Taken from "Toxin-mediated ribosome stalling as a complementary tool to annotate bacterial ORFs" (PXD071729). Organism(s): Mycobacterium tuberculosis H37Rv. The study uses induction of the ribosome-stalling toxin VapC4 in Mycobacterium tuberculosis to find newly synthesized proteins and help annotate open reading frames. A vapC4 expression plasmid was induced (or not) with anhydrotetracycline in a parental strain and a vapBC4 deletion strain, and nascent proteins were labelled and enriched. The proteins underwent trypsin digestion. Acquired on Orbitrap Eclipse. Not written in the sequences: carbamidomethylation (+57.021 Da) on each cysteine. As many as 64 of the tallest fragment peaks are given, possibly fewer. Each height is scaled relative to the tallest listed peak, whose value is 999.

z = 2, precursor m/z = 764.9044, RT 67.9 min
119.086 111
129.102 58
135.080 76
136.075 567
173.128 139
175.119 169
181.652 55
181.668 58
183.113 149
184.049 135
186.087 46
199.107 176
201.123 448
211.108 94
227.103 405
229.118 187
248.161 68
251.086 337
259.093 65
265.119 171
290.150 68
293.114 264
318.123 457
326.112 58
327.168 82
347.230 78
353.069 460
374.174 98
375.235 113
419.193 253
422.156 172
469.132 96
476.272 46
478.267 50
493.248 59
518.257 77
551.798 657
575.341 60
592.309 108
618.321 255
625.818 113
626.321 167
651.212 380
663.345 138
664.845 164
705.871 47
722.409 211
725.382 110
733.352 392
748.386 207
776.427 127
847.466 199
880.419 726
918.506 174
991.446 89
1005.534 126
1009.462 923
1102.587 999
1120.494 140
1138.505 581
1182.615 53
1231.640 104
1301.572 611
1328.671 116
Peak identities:
m/z 175.119: y1 +R
m/z 478.267: y4 +TTT
m/z 592.309: y5 +N
m/z 663.345: y6 +A
m/z 776.427: y7 +L
m/z 847.466: y8 +A
m/z 918.506: y9 +A
m/z 1005.534: y10 +S
m/z 1102.587: y11 +P
m/z 551.798: y11^2+
m/z 1231.640: y12 +E
m/z 1328.671: y13 +P
m/z 664.845: y13^2+
m/z 201.123: b2 +SL
m/z 183.113: b2-H2O
m/z 173.128: a2
m/z 327.168: internal PSAA
Plausible peptides: {"SLPEPSAALANTTTR": "99%"}
Molecular formula: C64H109N19O24
Theoretical neutral mass: 1527.7893 Da
Precursor error: +3.2 ppm
Explained intensity: 28%
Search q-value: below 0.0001
Source protein: Probable aminotransferase Rv3329 (Rv3329, O53379)
Protein positions: 11-25
Protein's organism: Mycobacterium tuberculosis
Neutral mass: 1527.794 Da
Order not fixed by the main ion series: S1-L2
Looks chimeric with: EVYEEFDNESLR (2+, m/z 765.34): b2 229.118, y3 375.235, y5 618.321, y6 733.352, y7 880.419, y8 1009.462, y9 1138.505, y10 1301.572